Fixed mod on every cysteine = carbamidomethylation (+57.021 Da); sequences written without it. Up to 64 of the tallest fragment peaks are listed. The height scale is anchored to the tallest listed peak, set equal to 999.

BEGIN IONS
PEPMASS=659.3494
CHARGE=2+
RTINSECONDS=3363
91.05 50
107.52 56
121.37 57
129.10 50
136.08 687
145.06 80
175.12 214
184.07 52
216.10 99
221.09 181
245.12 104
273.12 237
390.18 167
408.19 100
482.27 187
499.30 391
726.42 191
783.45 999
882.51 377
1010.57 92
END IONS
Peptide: YGSGAVGGGIPNLR (99%)
PTMs: none | Elemental formula: C57H92N18O18 | Precursor error: +0.4 ppm | Backbone bonds with an ion: 7 of 13 | Measured neutral mass: 1316.684 Da | Order taken from the database: Y1-G2, G4-A5, G8-I10, P11-L13
Labelled peaks: imm(Y) (136.08), GS internal (145.06), y1 (175.12), SGA internal (216.10), b2 (221.09), GSGA internal (273.12), y4-NH3 (482.27), y4 (499.30), y7 (726.42), y8 (783.45), y9 (882.51), y11 (1010.57)

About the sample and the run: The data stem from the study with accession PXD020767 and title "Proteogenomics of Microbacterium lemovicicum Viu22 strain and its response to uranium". Source organism: Microbacterium sp. LEw-1055. Experimental condition: strain: Viu22. Cleaved with trypsin. Spectra from Q Exactive HF.